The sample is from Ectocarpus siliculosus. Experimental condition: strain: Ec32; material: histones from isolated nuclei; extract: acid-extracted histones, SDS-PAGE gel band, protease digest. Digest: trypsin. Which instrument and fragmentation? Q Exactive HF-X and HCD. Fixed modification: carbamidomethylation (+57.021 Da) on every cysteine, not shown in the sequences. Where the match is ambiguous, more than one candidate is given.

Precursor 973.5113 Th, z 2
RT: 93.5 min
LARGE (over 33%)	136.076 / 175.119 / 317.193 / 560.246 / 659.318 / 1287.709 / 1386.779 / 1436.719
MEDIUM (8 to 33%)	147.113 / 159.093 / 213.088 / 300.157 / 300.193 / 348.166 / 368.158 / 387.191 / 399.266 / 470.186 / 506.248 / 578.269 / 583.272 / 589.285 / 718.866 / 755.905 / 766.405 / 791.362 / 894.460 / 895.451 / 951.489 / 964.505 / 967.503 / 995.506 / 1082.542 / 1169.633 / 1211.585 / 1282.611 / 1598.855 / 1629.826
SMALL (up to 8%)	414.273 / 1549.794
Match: [+27.9949]-YRPDVPILAFTAAADAAR
Est. probability: 35%
Close rivals: another sequence or form, probability 65%
Observed mass: 1945.008 Da
Labelled peaks: 175.12 = y1 | 317.19 = y3 | 1287.71 = y13 | 1386.78 = y14 | 1598.86 = y16 | 348.17 = b2 | 560.25 = b4 | 659.32 = b5 | 1629.83 = b15 | 964.51 = parent-H2O(2+) | 213.09 = PD internal | 136.08 = imm Y